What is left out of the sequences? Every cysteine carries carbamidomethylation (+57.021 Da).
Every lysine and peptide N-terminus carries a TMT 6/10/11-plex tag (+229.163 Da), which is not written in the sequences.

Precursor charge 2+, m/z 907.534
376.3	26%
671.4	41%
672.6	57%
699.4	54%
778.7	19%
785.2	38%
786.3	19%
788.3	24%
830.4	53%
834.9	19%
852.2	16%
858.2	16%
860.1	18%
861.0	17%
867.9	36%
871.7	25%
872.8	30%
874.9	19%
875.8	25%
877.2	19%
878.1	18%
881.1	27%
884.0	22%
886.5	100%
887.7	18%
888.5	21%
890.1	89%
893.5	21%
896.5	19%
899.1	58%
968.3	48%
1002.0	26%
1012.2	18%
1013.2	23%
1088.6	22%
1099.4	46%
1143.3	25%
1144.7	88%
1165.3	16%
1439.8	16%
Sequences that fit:
1. ENAQLLNMPVVK: fairly high, 90%
Calculated mass: 1813.0537 Da | Backbone bonds with an ion: 4 of 11 | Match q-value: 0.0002 | Protein: HAUS augmin-like complex subunit 3 (HAUS3, Q68CZ6) | Protein positions: 342-353 | Residues whose order the peaks leave open: E1-Q4, L6-M8, P9-V11
Assignments: {"376.3": "y1", "671.4": "y4", "672.6": "b4", "785.2": "b5", "786.3": "b5 M+1"}

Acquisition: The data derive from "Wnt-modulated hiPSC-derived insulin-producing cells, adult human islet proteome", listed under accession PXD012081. The biological material was derived from Homo sapiens. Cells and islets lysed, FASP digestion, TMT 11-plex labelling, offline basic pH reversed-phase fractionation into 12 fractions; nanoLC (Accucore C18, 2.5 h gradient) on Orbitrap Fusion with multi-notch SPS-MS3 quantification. Recorded for this sample: run type: fraction series; material: hiPSC-derived pancreatic endocrine cells and adult pancreatic islets (mixed in TMT pool); extract: basic pH reversed-phase peptide fraction. The protein sample was treated with trypsin for digestion. Spectra were acquired by CID fragmentation; the instrument was Orbitrap Fusion. MS2 resolution: low (0.5 m/z tolerance).